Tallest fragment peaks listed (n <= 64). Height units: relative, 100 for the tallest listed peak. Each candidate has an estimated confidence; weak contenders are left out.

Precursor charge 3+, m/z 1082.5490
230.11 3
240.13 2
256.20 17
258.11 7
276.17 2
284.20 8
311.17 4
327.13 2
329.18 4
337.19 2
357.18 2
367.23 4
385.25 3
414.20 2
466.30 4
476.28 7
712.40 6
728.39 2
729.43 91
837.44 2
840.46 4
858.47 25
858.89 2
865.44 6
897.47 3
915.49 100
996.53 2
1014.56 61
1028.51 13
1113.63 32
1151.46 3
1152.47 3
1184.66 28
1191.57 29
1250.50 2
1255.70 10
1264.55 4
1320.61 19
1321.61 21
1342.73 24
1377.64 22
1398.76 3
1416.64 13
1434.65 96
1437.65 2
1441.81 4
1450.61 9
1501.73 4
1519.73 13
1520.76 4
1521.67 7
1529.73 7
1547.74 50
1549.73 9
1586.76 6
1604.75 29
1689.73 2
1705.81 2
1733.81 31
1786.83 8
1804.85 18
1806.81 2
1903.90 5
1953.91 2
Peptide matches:
1. (cam)-ILTVEDHYYEGGIGEAVSAAVVGEPGVTVTR (more likely than not, 65%)
Peaks accounted for:
| m/z | ion |
|---|---|
| 230.11 | internal-SAA |
| 256.20 | a2 |
| 258.11 | internal-GEA |
| 276.17 | y2 |
| 284.20 | b2 |
| 329.18 | internal-AVSA |
| 357.18 | internal-EGGI |
| 367.23 | b3-H2O |
| 385.25 | b3 |
| 466.30 | b4-H2O |
| 476.28 | y4 |
| 712.40 | y7-NH3 |
| 728.39 | b6 |
| 729.43 | y7 |
| 837.44 | a7 |
| 840.46 | y8-H2O |
| 858.47 | y8 |
| 865.44 | b7 |
| 915.49 | y9 |
| 1014.56 | y10 |
| 1028.51 | b8 |
| 1113.63 | y11 |
| 1184.66 | y12 |
| 1191.57 | b9 |
| 1255.70 | y13 |
| 1320.61 | b10 |
| 1321.61 | b10 isotope |
| 1342.73 | y14 |
| 1377.64 | b11 |
| 1416.64 | b12-H2O |
| 1434.65 | b12 |
| 1441.81 | y15 |
| 1529.73 | b13-H2O |
| 1547.74 | b13 |
| 1586.76 | b14-H2O |
| 1604.75 | b14 |
| 1705.81 | a15 |
| 1733.81 | b15 |
| 1786.83 | b16-H2O |
| 1804.85 | b16 |
| 1903.90 | b17 |

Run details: Sample species: Mus musculus. Sample details: strain: C57BL/6; material: knee joint cartilage; health: osteoarthritis (anterior cruciate ligament transection). Enzyme used for proteolysis: trypsin. The peptides were measured on Q Exactive HF.